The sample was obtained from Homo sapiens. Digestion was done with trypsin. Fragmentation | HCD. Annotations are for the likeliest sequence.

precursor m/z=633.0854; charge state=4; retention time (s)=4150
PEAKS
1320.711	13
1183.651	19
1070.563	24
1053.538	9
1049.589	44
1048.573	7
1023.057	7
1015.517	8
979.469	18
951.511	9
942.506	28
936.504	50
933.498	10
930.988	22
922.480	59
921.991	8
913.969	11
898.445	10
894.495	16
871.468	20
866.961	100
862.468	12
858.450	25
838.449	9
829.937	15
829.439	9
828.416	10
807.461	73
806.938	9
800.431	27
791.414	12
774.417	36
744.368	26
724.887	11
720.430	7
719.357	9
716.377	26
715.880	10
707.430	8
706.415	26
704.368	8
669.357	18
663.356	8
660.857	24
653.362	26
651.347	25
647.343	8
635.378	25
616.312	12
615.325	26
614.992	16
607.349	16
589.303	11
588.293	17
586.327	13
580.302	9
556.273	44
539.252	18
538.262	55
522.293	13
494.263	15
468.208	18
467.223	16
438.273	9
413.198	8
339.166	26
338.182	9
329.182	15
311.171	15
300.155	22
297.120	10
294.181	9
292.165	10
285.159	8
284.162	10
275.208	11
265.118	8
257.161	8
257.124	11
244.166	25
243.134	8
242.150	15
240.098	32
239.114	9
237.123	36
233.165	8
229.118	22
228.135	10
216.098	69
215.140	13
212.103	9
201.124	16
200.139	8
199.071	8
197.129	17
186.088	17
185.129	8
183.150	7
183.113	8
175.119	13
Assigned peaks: 275.208 is y2; 438.273 is y3; 653.362 is y5; 800.431 is y6; 871.468 is y7; 942.506 is y8; 1070.563 is y9; 1183.651 is y10; 1320.711 is y11; 660.857 is y11++; 724.887 is y12++; 774.417 is y13++; 838.449 is y14++; 866.961 is y15++; 930.988 is y16++; 1023.057 is y18++; 257.124 is b2; 556.273 is b5; 669.357 is b6; 829.937 is b15++; 1053.538 is y9-NH3; 715.880 is y12-H2O++; 716.377 is y12-NH3++; 829.439 is y14-H2O++; 858.450 is y15-NH3++; 921.991 is y16-H2O++; 922.480 is y16-NH3++; 239.114 is b2-H2O; 240.098 is b2-NH3; 338.182 is b3-H2O; 339.166 is b3-NH3; 467.223 is b4-H2O; 468.208 is b4-NH3; 538.262 is b5-H2O; 539.252 is b5-NH3; 651.347 is b6-H2O; 185.129 is internal-AL; 186.088 is internal-QG; 200.139 is internal-QV-CO; 201.124 is internal-VE-CO; 216.098 is internal-SQ; 228.135 is internal-QV; 229.118 is internal-VE; 242.150 is internal-LQ; 285.159 is internal-GQV; 292.165 is internal-YK; 300.155 is internal-VEA
Peptide: QQVEALQGQVQHLQAAFSQYKK (secure, 99%)
Calculated mass: 2528.3136 Da | Error: -0.4 ppm | Source protein: Pulmonary surfactant-associated protein D (SFTPD, P35247) | Neutral mass: 2528.312 Da | Order not shown by the fragments: V3-E4, S18-Q19